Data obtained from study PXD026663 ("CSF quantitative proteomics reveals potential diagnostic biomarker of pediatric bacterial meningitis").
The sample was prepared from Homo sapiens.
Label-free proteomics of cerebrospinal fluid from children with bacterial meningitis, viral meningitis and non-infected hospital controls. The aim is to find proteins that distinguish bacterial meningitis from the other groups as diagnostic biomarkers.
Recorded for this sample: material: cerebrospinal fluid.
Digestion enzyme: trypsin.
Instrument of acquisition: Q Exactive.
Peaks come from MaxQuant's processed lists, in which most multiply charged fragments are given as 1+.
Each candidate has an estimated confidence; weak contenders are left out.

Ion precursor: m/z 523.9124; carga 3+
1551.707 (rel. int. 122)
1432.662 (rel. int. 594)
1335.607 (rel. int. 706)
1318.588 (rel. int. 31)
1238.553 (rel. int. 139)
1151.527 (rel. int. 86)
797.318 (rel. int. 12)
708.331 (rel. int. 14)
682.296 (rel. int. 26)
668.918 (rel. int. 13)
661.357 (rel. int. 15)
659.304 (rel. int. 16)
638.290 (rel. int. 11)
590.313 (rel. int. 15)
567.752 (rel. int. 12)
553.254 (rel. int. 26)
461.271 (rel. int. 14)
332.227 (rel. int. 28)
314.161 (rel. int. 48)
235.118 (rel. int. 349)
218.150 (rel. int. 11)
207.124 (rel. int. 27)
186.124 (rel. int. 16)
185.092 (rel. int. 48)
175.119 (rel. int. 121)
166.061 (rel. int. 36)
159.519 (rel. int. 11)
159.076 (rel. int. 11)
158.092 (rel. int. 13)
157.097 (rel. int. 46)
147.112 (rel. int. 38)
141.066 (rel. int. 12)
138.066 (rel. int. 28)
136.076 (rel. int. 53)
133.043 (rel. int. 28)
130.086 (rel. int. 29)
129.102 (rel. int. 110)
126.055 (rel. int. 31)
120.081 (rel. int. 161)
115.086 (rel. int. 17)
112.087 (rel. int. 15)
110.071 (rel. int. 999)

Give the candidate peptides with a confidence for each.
{"HPPSPTRDEC(cam)FAR": 0.99}

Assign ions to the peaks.
imm. H at 110.07, imm. R-NH3 at 112.09, imm. F at 120.08, imm. C(cam) at 133.04, int. PS-CO at 157.10, y1-NH3 at 158.09, y1 at 175.12, int. PS at 185.09, a2 at 207.12, b2 at 235.12, b3-H2O at 314.16, y4 at 553.25, y9-NH3++ at 567.75, y11-H2O++ at 659.30, y5 at 682.30, y6 at 797.32, y9 at 1151.53, y10 at 1238.55, y11-NH3 at 1318.59, y11 at 1335.61, y12 at 1432.66

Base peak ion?
The peak at m/z 110.071 is the ion imm. H, which here means the immonium ion of histidine.